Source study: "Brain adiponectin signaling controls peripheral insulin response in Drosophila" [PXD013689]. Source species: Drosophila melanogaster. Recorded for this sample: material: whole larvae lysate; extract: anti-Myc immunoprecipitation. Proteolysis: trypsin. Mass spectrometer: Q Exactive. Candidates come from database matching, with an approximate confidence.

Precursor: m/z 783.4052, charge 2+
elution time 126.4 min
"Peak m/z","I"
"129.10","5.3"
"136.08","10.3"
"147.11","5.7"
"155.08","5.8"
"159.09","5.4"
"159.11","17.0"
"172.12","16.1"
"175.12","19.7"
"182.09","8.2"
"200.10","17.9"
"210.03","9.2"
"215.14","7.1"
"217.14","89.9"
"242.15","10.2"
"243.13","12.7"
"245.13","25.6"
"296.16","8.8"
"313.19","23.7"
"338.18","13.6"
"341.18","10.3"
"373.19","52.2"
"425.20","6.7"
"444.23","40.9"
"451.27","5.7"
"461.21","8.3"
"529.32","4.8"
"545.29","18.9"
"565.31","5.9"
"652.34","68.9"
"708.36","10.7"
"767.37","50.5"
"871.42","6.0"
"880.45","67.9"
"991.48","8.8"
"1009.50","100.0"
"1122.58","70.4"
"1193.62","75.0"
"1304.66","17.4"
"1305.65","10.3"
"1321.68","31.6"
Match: MIQALELDSNLYR
How sure: near certain, 99%
PTMs: none | Share of listed intensity explained: 84% | Bond coverage: 11 of 12 | Neutral mass: 1564.796 Da | Order not shown by the fragments: M1-I2
Fragment annotation:
ion	m/z
imm. Y	136.08
y1	175.12
int. QA	200.10
int. LE-CO	215.14
a2	217.14
int. IQ	242.15
int. LE	243.13
b2	245.13
int. IQA	313.19
y2	338.18
b3	373.19
b4	444.23
y3	451.27
y4	565.31
y5	652.34
y6	767.37
y7	880.45
y8-H2O	991.48
y8	1009.50
y9	1122.58
y10	1193.62
y11-NH3	1304.66
y11	1321.68